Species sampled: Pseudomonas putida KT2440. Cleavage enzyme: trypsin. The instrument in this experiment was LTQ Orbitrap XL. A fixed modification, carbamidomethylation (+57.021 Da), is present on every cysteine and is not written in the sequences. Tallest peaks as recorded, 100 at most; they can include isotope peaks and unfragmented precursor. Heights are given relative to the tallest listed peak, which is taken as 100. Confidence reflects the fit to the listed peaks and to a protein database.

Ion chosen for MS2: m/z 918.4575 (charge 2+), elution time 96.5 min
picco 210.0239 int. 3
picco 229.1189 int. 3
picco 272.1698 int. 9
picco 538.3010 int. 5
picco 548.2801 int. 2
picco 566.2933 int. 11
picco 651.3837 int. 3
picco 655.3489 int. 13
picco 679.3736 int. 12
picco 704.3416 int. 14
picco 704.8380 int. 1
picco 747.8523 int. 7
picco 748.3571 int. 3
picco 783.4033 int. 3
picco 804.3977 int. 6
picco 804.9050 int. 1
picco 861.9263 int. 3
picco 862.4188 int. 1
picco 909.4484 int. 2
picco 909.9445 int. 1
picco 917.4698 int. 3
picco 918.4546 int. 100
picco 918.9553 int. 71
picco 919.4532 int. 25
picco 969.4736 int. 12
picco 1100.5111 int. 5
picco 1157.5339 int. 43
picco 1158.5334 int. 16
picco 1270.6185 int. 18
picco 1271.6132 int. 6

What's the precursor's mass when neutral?
1834.900 Da, obtained as 2 × (m/z − 1.00728).

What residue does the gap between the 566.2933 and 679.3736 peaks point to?
Measured gap 113.0803 versus residue mass 113.0841: a match to leucine or isoleucine (L/I).

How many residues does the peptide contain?
Residues: 18.

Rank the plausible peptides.
VEISHLGMGEQPAGSAPR (99%)

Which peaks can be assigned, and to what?
- precursor 2+, 918.4546
- precursor 2+ isotope, 918.9553
- y12, 1157.5339
- precursor 2+ 2nd isotope, 919.4532
- y13, 1270.6185
- y12 isotope, 1158.5334
- y14 2+, 704.3416
- y7, 655.3489
- y10, 969.4736
- b6, 679.3736
- b5, 566.2933
- y2, 272.1698
- y15 2+, 747.8523
- y13 isotope, 1271.6132
- y16 2+, 804.3977
- y11, 1100.5111
- a6, 651.3837
- b2, 229.1189
- y15 2+ isotope, 748.3571
- y8, 783.4033
- b5-H2O, 548.2801
- precursor-H2O 2+, 909.4484
- y16 2+ isotope, 804.9050
- y14 2+ isotope, 704.8380
- precursor-H2O 2+ isotope, 909.9445

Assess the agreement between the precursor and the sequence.
m/z calculated: 918.4571. Resulting error: +0.5 ppm.